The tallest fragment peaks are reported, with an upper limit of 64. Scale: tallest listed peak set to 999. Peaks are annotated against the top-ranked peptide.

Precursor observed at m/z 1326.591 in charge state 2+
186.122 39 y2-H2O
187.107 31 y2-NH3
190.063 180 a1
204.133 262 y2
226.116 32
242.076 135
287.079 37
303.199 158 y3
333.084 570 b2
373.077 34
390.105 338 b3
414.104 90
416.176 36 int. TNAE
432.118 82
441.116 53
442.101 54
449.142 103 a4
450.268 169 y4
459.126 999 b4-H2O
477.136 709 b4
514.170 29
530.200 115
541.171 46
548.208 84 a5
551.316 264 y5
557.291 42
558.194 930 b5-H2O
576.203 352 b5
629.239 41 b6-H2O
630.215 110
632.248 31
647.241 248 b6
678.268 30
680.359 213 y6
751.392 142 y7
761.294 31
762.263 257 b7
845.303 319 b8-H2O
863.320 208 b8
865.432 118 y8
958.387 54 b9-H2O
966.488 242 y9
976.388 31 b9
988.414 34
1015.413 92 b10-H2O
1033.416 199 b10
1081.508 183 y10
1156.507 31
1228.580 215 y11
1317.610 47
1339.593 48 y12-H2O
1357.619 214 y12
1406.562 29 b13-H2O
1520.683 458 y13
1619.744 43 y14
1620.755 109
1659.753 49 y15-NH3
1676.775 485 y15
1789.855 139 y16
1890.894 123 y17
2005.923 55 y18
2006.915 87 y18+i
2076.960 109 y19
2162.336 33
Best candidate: [Carbamidomethyl]-C[Carbamidomethyl]DGSVADTLGVYEFDTNAETFVGK
How sure: 0.75
Neutral mass: 2651.167 Da

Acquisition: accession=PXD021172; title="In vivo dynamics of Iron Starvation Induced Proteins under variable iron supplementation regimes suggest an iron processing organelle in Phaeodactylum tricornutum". The analysed material came from Phaeodactylum tricornutum. Recorded for this sample: material: cells. Enzyme: trypsin. Run on Q Exactive Plus.